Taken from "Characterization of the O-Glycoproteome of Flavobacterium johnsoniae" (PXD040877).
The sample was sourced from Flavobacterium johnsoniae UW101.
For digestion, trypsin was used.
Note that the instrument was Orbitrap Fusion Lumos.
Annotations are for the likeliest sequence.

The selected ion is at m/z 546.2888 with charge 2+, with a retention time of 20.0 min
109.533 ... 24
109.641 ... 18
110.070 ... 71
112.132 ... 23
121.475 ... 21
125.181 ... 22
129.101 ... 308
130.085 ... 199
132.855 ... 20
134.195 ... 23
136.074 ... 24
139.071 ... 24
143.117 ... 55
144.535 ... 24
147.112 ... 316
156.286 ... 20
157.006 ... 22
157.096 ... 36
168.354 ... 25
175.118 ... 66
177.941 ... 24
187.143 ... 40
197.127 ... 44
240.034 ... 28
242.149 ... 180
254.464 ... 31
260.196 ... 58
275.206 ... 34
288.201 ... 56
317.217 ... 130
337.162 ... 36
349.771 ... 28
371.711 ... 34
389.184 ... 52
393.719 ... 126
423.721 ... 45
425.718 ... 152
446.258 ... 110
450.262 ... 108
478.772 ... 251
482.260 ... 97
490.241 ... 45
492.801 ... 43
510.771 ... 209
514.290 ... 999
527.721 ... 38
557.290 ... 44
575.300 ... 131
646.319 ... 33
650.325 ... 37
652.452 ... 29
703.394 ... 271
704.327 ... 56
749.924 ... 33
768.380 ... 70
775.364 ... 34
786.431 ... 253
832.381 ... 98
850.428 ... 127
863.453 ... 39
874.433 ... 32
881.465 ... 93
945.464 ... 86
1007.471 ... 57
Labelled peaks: {"y1+ +K": 147.112, "y2+ +I": 260.196, "y3+ +G": 317.217, "y4+ +E": 446.258, "y5+ +E": 575.300, "y6+ +K": 703.394, "y7+ +M(+15.99)": 850.428, "y7++": 425.718, "y8++ +L": 482.260, "y9++ +G": 510.771, "b3+ +AGL": 242.149, "b4+ +M(+15.99)": 389.184, "b6+ +KE": 646.319, "b7+ +E": 775.364, "b8+ +G": 832.381, "b9+ +I": 945.464, "y1-H2O+": 129.101, "y1-NH3+": 130.085, "y5-H2O+": 557.290, "y7-CH4SO+": 786.431, "y7-CH4SO++": 393.719, "y8-CH4SO++": 450.262, "y9-CH4SO++": 478.772, "b8-CH4SO+": 768.380, "b9-CH4SO+": 881.465, "prec-CH4SO++": 514.290}
Proposed peptide: AGLM(+15.99)KEEGIK, 99%
Modifications: oxidation on M4 | Chemical formula: C46H82N12O16S | Monoisotopic mass: 1090.5692 Da | Mass error: -5.7 ppm | Intensity explained: 77% | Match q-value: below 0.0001 | Protein's organism: Flavobacterium johnsoniae | Measured neutral mass: 1090.563 Da | Order taken from the database: none